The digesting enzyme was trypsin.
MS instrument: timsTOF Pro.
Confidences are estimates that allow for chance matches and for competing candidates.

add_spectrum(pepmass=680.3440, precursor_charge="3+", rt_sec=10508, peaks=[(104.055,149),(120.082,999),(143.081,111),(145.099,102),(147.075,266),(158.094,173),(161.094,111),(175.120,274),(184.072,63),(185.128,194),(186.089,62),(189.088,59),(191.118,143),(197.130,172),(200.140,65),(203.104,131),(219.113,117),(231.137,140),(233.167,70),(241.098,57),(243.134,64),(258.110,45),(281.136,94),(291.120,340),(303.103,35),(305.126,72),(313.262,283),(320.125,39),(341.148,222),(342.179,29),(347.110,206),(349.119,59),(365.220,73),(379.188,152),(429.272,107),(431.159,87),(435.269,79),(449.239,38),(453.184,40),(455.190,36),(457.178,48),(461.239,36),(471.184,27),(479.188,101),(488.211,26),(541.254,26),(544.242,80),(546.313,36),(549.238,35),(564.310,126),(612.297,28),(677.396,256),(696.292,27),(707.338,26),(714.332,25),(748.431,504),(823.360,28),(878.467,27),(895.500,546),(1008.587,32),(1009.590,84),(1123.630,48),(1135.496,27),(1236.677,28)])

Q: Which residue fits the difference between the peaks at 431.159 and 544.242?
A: With a residue mass of 113.084, leucine or isoleucine (L/I) matches the gap of 113.083.

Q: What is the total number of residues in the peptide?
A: A total of 17 residues.

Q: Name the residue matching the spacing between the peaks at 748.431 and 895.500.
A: The gap comes to 147.069. The residue that fits is phenylalanine (F), residue mass 147.068.

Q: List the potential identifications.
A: [Acetyl]-MEQLSTANNLFALELFR
How sure: secure
Other candidates: n/a

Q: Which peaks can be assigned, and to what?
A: {"y1 +R": 175.12, "y3 +LF": 435.27, "y4 +E": 564.31, "y5 +L": 677.40, "y6 +A": 748.43, "y7 +F": 895.50, "y8 +L": 1008.59, "y10 +NN": 1236.68, "b2 +[Acetyl]-ME": 303.10, "b3 +Q": 431.16, "b4 +L": 544.24, "y1-NH3": 158.09, "y7-NH3": 878.47, "int(AL)": 185.13, "int(ST)": 189.09, "int(FA-CO)": 191.12, "int(FA)": 219.11, "int(LE)": 243.13, "int(EQ)": 258.11, "int(NNL)": 342.18, "int(FALE)": 461.24, "imm(M)": 104.06, "imm(F)": 120.08}